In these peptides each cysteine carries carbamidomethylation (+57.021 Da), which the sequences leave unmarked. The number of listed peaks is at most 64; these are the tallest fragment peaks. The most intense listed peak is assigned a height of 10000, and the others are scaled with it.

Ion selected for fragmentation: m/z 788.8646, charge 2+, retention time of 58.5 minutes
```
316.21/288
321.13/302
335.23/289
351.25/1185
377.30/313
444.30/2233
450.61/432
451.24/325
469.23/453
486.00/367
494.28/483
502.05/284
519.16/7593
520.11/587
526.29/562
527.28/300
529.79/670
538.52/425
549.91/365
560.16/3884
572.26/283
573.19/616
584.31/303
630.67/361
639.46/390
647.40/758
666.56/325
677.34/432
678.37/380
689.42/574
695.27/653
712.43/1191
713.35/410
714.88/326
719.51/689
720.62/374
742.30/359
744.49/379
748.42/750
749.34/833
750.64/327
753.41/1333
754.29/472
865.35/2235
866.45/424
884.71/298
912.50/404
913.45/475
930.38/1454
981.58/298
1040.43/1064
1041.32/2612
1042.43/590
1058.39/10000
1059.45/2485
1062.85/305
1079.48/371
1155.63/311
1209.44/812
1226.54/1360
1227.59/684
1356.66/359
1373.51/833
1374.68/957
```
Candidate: QQNQGGVAM[Oxidation]GAPAFQG (0.90)
PTMs: oxidation on M9
Formula: C65H101N21O23S
Calculated mass: 1575.7100 Da
Share of listed intensity explained: 63%
Backbone bonds with an ion: 6 of 15
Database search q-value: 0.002
Observed mass: 1575.715 Da
Fragment assignments:
351.25: y3+
519.16: y5+
520.11: y5+ M+1
572.26: y6-H2O+
573.19: y6-NH3+
647.40: y7+
695.27: b7-NH3+
712.43: b7+
713.35: b7+ M+1
865.35: y9+
866.45: y9+ M+1
912.50: b9-H2O+
913.45: b9-NH3+
930.38: b9+
1040.43: b11-H2O+
1041.32: b11-NH3+
1042.43: b11-NH3+ M+1
1058.39: b11+
1059.45: b11+ M+1
1155.63: b12+
1209.44: b13-NH3+
1226.54: b13+
1227.59: b13+ M+1
1356.66: b14-NH3+
1373.51: b14+

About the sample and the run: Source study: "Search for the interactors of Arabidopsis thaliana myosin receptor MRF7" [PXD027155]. Species sampled: Arabidopsis thaliana. Sample details: strain: Col-0; material: whole seedlings; genotype: wild type; treatment: GFP-Trap pull-down; time: 2 weeks; medium: half-strength MS agar; extract: GFP-Trap co-immunoprecipitate, in-gel trypsin digest. Digested with trypsin. The fragmentation method was CID, and the measurements were made on LTQ Orbitrap Velos. Fragment masses are of low resolution, good to about 0.5 m/z.